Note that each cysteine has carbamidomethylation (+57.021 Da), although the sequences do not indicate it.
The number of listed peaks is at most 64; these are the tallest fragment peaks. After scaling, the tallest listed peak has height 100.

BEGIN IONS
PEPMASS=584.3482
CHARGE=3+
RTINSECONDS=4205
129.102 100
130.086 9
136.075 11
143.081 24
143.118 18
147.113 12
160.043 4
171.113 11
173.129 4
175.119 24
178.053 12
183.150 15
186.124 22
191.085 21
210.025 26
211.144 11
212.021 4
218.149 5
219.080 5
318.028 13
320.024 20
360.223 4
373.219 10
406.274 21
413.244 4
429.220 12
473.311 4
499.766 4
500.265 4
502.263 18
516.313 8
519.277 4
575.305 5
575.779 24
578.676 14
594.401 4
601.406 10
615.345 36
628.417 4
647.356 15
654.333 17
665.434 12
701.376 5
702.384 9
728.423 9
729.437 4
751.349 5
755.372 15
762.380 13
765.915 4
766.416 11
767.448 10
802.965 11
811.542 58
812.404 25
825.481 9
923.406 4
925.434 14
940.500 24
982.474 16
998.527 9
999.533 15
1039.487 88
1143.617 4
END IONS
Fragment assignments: {"y1": 147.113, "y2": 218.149, "y4": 360.223, "y5": 473.311, "y6": 601.406, "y8": 811.542, "y8^2": 406.274, "y16^2": 825.481, "b4": 429.220, "b6": 654.333, "b7": 755.372, "b8": 812.404, "b9": 940.500, "b10^2": 519.277, "b15^2": 767.448, "b16^2": 802.965, "y1-H2O": 129.102, "y1-NH3": 130.086, "precursor-NH3^3": 578.676, "internal-PIKIAA": 594.401}
Suggested sequence: TGRNPQTGKPIKIAAAK
How sure: 99%
Mods: none
Formula: C76H135N25O22
Monoisotopic mass: 1750.0214 Da
Source protein: DNA-binding protein HU-beta (hupB, P05384)
Protein positions: 59-75
Measured neutral mass: 1750.023 Da
Looks chimeric with: KGGYDMVIER (2+), giving y1 175.119, b2 186.124, y4 516.313, y5 647.356, b7 751.349, y6 762.380, y8 982.474, y9 1039.487

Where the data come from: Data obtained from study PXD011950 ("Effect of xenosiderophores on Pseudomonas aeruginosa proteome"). Source species: Pseudomonas aeruginosa PAO1. Cells lysed by sonication; protein precipitated with ammonium acetate in methanol, reduced, alkylated and digested with trypsin; nanoLC-MS/MS on an EASY-nLC 1000 with a Q Exactive Plus, label-free shotgun proteomics. The digestion used trypsin.